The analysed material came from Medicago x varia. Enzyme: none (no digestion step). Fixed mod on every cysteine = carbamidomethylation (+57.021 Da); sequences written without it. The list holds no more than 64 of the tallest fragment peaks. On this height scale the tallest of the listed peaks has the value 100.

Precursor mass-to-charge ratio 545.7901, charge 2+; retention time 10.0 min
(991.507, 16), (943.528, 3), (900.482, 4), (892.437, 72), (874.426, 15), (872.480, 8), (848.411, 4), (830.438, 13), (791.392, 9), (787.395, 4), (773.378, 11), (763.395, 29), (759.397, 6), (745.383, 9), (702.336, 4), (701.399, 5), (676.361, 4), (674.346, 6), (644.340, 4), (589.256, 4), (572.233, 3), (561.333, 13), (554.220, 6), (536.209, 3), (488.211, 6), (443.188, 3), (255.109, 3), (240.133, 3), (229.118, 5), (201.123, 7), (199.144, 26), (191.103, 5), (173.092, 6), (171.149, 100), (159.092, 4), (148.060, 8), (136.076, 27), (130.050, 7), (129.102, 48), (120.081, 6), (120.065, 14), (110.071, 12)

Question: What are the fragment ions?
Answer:
120.065: y1 +T
191.103: y2 +A
561.333: y5 +RTL
676.361: y6 +D
763.395: y7 +S
892.437: y8 +E
991.507: y9 +V
199.144: b2 +VV
787.395: b7
900.482: b8 +L
173.092: y2-H2O
745.383: y7-H2O
874.426: y8-H2O
171.149: a2
759.397: a7
872.480: a8
201.123: int. VE-CO
229.118: int. VE
488.211: int. ESDR

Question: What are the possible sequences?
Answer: VVESDRTLAT [0.99]